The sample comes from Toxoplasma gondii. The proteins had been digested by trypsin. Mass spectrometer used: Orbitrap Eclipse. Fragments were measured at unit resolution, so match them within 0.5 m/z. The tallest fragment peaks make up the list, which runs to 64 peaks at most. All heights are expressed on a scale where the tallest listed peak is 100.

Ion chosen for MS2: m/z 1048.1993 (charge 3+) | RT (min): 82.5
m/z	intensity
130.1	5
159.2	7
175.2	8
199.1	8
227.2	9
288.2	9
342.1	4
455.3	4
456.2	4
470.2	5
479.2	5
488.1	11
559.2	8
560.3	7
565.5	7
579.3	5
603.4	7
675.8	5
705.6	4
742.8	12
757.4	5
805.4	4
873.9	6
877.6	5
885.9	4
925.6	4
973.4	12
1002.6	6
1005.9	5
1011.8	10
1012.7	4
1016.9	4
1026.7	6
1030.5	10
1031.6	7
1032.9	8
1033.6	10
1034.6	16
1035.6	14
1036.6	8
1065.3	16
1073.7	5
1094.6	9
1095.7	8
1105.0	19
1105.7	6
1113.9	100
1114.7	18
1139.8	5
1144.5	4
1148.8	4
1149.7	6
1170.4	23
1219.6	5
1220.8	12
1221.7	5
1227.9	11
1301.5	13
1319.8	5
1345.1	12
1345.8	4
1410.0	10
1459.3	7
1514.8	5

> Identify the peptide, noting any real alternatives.
1. LIVESFDLPPSPTPQTAGYPSLGGDSGAGRR (0.99)

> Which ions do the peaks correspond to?
175.2 (y1) | 603.4 (y6) | 565.5 (y12²⁺) | 873.9 (y18²⁺) | 973.4 (y20²⁺) | 1065.3 (y22²⁺) | 1113.9 (y23²⁺) | 742.8 (y23³⁺) | 1170.4 (y24²⁺) | 1227.9 (y25²⁺) | 1301.5 (y26²⁺) | 1345.1 (y27²⁺) | 227.2 (b2) | 455.3 (b4) | 757.4 (y8-H2O) | 199.1 (a2) | 1105.0 (y23-NH3²⁺ or y23-H2O²⁺)

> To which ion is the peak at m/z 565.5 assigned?
For m/z 565.5, the assignment is y12²⁺: the last 12 residues (PSLGGDSGAGRR), charge 2+.

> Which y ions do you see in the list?
y1, y6, y12, y18, y20, y22, y23, y24, y25, y26 and y27.

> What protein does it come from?
RNA helicase (DDX3X, A0A125YSI7), residues 414 to 444.

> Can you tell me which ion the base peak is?
The peak at m/z 1113.9 comes from y23²⁺, that is, the last 23 residues (PPSPTPQTAGYPSLGGDSGAGRR), charge 2+.